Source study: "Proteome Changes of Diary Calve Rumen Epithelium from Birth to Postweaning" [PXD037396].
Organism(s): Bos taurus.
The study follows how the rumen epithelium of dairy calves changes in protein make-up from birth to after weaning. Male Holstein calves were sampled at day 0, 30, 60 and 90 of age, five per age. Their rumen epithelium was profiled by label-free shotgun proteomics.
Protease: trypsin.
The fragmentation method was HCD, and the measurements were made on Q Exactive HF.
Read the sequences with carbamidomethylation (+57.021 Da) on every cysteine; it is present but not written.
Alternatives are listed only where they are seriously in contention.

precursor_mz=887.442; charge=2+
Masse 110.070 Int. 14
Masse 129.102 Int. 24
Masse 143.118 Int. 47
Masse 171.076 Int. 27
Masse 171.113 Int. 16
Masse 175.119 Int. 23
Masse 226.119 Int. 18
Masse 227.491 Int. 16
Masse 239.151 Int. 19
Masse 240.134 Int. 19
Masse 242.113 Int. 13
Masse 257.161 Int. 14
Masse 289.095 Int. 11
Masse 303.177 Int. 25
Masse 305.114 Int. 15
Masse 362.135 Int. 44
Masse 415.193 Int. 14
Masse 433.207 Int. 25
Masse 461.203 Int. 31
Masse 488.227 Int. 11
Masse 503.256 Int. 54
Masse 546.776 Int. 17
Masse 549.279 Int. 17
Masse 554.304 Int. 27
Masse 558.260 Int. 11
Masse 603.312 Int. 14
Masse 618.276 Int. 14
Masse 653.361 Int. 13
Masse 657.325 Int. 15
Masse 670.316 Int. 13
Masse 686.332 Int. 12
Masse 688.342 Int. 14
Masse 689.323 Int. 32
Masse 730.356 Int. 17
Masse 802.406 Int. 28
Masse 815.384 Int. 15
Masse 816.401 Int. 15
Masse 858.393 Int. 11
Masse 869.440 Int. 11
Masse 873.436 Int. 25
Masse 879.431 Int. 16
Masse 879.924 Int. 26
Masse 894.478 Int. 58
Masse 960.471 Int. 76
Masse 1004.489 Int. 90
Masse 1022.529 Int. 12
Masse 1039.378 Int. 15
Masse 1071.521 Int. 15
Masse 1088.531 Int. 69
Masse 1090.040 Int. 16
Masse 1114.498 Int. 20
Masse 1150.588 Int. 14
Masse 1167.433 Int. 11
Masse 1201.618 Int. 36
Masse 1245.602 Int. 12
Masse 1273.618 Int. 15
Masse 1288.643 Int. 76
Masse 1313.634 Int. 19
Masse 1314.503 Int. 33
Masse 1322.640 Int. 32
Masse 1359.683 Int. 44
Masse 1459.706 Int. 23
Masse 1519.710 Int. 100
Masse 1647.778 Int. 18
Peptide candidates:
  KQCATLQAAIADAEQR (fairly confident)
Chemical formula: C72H124N24O26S | Calculated monoisotopic mass: 1772.8839 Da | Cleavages seen: 9 of 15 | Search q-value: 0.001 | Residues the ladder does not order: K1-Q2, C3-A4, T5-A8, A13-E14
What each peak is: 175.119 y1, 239.151 b2-H2O, 240.134 b2-NH3, 257.161 b2, 303.177 y2, 415.193 y3-NH3, 488.227 b4, 503.256 y4, 618.276 y5, 689.323 y6, 802.406 y7, 873.436 y8